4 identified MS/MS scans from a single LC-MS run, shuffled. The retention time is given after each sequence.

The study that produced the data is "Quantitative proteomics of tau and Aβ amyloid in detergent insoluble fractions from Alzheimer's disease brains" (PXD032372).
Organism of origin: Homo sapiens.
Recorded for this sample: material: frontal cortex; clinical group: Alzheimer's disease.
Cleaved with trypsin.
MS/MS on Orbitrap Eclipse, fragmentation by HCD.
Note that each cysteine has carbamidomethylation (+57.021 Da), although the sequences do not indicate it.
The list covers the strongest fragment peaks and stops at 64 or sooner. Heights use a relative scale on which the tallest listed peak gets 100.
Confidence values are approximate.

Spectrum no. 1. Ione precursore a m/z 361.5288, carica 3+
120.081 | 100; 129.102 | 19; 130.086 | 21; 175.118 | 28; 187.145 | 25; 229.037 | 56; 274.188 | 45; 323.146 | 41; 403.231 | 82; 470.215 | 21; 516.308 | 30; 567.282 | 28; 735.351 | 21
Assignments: 175.12 [y1 +R], 274.19 [y2 +V], 403.23 [y3 +E], 323.15 [b3 +GQH], 470.22 [b4 +F], 120.08 [F immonium]
Match: GQHFPIEVR (almost certain, 99%)
RT (min): 43.1

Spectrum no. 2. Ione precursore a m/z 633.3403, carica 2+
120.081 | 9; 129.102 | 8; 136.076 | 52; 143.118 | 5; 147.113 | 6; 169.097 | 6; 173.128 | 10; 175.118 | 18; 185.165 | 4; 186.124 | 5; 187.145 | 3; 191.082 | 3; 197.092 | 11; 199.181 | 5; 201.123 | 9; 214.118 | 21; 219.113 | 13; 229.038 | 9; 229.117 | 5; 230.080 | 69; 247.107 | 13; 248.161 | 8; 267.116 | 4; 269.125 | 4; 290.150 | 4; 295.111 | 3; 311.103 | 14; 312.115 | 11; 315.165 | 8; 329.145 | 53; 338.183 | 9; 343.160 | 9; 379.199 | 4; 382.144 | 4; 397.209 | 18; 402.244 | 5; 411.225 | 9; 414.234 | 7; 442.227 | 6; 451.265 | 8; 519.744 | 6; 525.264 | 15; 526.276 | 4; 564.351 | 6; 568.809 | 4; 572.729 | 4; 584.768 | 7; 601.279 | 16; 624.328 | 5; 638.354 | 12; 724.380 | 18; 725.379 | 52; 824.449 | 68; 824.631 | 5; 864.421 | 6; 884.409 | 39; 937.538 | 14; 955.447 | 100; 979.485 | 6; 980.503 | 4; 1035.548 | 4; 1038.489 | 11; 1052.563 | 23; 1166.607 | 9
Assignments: 147.11 [y1 +K], 248.16 [y2 +T], 411.23 [y3 +Y], 525.26 [y4 +N], 638.35 [y5 +L], 725.38 [y6 +S], 824.45 [y7 +V], 937.54 [y8 +I], 1052.56 [y9 +D], 1166.61 [y10 +N], 214.12 [b2 +VN], 329.15 [b3 +D], 442.23 [b4 +I], 129.10 [y1-H2O], 1035.55 [y9-NH3], 197.09 [b2-NH3], 312.12 [b3-NH3], 724.38 [b7-NH3], 186.12 [a2], 414.23 [a4], 624.33 [p-H2O(2+)], 173.13 [int(SL-CO)], 201.12 [int(SL)], 229.12 [int(DI)], 315.17 [int(SLN)], 343.16 [int(NDI)], 136.08 [Y immonium]
Match: VNDIVSLNYTK (almost certain, 99%)
RT (min): 60.7

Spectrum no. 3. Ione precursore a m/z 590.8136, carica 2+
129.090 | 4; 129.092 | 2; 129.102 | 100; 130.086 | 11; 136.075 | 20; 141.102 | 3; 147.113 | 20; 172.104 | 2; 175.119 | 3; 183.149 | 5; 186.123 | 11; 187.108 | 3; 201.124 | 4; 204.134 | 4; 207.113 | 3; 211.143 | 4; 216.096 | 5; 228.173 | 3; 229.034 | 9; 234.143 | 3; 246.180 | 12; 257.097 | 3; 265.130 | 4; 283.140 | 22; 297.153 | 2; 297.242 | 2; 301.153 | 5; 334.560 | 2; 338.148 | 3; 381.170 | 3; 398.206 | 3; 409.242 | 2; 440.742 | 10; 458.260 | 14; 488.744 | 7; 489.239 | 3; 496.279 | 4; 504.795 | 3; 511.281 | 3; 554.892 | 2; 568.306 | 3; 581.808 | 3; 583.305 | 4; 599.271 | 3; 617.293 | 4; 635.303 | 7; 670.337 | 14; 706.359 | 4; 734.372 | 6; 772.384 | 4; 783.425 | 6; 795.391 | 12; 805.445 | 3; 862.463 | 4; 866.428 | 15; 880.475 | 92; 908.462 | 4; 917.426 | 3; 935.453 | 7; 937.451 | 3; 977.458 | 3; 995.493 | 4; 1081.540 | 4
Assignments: 147.11 [y1 +K], 246.18 [y2 +V], 409.24 [y3 +Y], 496.28 [y4 +S], 583.31 [y5 +S], 670.34 [y6 +S], 783.43 [y7 +I], 880.48 [y8 +P], 440.74 [y8(2+)], 504.80 [y9(2+) +K], 301.15 [b3 +N(deam)GK], 398.21 [b4 +P], 511.28 [b5 +I], 772.38 [b8 +SSS], 935.45 [b9 +Y], 129.10 [y1-H2O], 130.09 [y1-NH3], 228.17 [y2-H2O], 862.46 [y8-H2O], 283.14 [b3-H2O], 381.17 [b4-NH3], 917.43 [b9-H2O], 581.81 [p-H2O(2+)], 183.15 [int(PI-CO)], 186.12 [int(GK)], 201.12 [int(IS)], 211.14 [int(PI)], 635.30 [int(PISSSY)], 136.08 [Y immonium]
Match: N(deam)GKPISSSYVK (almost certain, 99%)
RT (min): 30.9

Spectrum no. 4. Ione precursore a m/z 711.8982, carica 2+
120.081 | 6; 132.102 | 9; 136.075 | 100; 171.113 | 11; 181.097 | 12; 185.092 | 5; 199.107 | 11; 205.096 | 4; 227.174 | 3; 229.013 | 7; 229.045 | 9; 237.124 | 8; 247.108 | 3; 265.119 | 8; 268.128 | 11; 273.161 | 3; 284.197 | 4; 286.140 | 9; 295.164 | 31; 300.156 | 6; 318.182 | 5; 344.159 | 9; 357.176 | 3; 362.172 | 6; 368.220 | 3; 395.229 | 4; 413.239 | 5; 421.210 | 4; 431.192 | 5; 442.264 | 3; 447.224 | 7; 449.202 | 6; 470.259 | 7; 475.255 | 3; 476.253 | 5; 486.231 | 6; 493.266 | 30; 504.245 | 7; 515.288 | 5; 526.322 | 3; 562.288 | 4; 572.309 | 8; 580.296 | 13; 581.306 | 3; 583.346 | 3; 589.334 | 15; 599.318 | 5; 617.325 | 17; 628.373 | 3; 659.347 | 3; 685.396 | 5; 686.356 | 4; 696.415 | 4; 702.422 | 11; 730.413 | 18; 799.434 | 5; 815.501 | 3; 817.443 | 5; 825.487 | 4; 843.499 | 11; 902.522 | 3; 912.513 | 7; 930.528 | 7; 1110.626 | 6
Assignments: 132.10 [y1 +L], 295.16 [y2 +Y], 493.27 [y4 +PT], 580.30 [y5 +S], 205.10 [b2 +FG], 318.18 [b3 +L], 447.22 [b4 +E], 504.25 [b5 +G], 617.33 [b6 +L], 730.41 [b7 +L], 843.50 [b8 +L], 930.53 [b9 +S], 475.26 [y4-H2O], 562.29 [y5-H2O], 486.23 [b5-H2O], 599.32 [b6-H2O], 825.49 [b8-H2O], 912.51 [b9-H2O], 1110.63 [b11-H2O], 476.25 [a5], 589.33 [a6], 702.42 [a7], 815.50 [a8], 171.11 [int(GL)], 181.10 [int(PT-H2O)], 185.09 [int(SP)], 199.11 [int(PT)], 227.17 [int(LL)], 237.12 [int(TY-CO)], 247.11 [int(TY-H2O)], 265.12 [int(TY)], 268.13 [int(SPT-H2O)], 284.20 [int(GLL)], 286.14 [int(SPT)], 300.16 [int(GLE)], 344.16 [int(PTY-H2O)], 357.18 [int(GLEG)], 362.17 [int(PTY)], 413.24 [int(LEGL)], 449.20 [int(SPTY)], 120.08 [F immonium], 136.08 [Y immonium]
Match: FGLEGLLLSPTYL (almost certain, 99%)
RT (min): 110.8